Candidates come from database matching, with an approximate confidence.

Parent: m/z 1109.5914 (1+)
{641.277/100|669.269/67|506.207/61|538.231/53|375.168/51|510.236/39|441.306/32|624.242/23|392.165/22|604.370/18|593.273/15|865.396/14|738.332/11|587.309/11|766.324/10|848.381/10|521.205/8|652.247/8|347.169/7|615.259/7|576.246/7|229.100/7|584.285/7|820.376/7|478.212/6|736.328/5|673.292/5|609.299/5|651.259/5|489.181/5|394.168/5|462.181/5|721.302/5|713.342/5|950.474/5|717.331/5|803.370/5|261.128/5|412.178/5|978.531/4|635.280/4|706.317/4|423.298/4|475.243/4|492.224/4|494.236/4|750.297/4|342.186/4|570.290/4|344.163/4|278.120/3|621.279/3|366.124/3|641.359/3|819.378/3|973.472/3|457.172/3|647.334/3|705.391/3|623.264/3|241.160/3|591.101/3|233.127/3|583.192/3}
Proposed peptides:
* MPYNYPVLL, probability 0.99
PTMs: none; Formula: C54H80N10O13S; Error: +19.3 ppm; Intensity explained: 64%; Cleavages seen: 7 of 8; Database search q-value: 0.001; Measured neutral mass: 1108.584 Da; Stretches of unproven order: none
Matched peaks: 229.100 is b2+ | 375.168 is int(PYN) | 392.165 is b3+ | 423.298 is y4-H2O+ | 441.306 is y4+ | 478.212 is a4+ | 489.181 is b4-NH3+ | 506.207 is b4+ | 538.231 is int(PYNY) | 604.370 is y5+ | 635.280 is int(PYNYP) | 641.277 is a5+ | 651.259 is b5-H2O+ | 652.247 is b5-NH3+ | 669.269 is b5+ | 738.332 is a6+ | 766.324 is b6+ | 865.396 is b7+ | 978.531 is y8+

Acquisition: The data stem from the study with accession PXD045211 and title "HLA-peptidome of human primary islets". This one is from Homo sapiens. The study asks how interferon-alpha changes the HLA class I peptide repertoire presented by pancreatic beta cells, relevant to type 1 diabetes. This dataset holds the validation arm: HLA-I-bound peptides eluted from untreated primary human islet preparations from two non-diabetic donors, each injected twice. The sample: material: pancreatic islets; clinical group: non-diabetic donor; treatment: none (untreated); extract: HLA class I-bound peptides (W6/32 immunoprecipitation). These are peptides measured without any protease digest. Recorded on timsTOF SCP.